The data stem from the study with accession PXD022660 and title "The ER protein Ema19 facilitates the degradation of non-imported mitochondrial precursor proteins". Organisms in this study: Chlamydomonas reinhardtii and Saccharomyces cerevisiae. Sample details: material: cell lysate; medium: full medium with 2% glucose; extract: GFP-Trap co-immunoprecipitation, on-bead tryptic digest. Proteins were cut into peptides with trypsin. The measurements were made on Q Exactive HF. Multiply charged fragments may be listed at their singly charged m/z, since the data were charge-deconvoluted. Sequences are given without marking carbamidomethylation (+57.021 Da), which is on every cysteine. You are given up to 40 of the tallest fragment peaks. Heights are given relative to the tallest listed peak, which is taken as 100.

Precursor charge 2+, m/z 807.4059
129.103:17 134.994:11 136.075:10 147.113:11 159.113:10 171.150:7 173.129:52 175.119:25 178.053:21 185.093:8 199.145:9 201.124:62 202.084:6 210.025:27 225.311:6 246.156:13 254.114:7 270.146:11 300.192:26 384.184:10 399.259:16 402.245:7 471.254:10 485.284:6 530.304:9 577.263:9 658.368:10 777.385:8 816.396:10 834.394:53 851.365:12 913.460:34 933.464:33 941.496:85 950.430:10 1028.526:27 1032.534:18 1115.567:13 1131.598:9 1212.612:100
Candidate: SLSNPSSPWQQQVR
Confidence: high
Other candidates: none
Mods: none
Mass error: +0.9 ppm
Matched intensity: 53%
Backbone bonds with an ion: 9 of 13
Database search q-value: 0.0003
Organism: Saccharomyces cerevisiae
Neutral mass: 1612.797 Da
Marked peaks: 1212.612: y10; 941.496: y7; 201.124: b2; 173.129: a2; 1028.526: y8; 175.119: y1; 1115.567: y9; 270.146: b3-H2O; 658.368: y5; 471.254: y7++; 384.184: b4-H2O; 530.304: y4; 185.093: internal PS; 402.245: y3; 202.084: internal SN